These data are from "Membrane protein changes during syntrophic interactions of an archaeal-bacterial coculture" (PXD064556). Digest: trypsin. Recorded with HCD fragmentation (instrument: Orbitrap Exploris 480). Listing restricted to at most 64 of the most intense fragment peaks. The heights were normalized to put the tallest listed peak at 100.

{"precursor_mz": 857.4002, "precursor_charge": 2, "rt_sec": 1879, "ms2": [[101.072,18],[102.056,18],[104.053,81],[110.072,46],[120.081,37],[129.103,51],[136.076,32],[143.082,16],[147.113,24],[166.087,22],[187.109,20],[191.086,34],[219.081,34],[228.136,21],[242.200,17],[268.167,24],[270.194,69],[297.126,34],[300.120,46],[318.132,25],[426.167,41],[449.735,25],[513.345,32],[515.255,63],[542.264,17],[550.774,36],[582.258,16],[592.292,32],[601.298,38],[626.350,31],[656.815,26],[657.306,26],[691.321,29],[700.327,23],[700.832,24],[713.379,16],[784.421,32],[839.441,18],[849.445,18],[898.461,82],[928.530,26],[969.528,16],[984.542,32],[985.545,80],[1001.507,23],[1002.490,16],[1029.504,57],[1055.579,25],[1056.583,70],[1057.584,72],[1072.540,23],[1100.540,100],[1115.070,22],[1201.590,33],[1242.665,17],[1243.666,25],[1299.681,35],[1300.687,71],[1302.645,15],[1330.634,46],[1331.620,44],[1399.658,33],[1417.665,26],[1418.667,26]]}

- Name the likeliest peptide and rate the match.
  RIPMQSANMATESMF
Est. probability: 99%
Other contenders: none found

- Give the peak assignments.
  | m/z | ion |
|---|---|
| 101.07 | imm. Q |
| 102.06 | imm. E |
| 104.05 | imm. M |
| 120.08 | imm. F |
| 166.09 | y1 |
| 191.09 | SM-CO internal |
| 219.08 | SM internal |
| 242.20 | a2 |
| 270.19 | b2 |
| 297.13 | y2 |
| 300.12 | TES-H2O internal |
| 318.13 | TES internal |
| 449.74 | b8^2 |
| 515.26 | b9^2 |
| 542.26 | b10-NH3^2 |
| 550.77 | b10^2 |
| 592.29 | b11-H2O^2 |
| 601.30 | b11^2 |
| 626.35 | b5 |
| 656.82 | b12-H2O^2 |
| 657.31 | b12-NH3^2 |
| 700.33 | b13-H2O^2 |
| 700.83 | b13-H2O^2 isotope |
| 713.38 | b6 |
| 784.42 | b7 |
| 898.46 | b8 |
| 1001.51 | a9 |
| 1029.50 | b9 |
| 1072.54 | a10 |
| 1100.54 | b10 |
| 1201.59 | b11 |
| 1302.65 | a12 |
| 1330.63 | b12 |
| 1399.66 | b13-H2O |
| 1417.67 | b13 |
| 1418.67 | b13 isotope |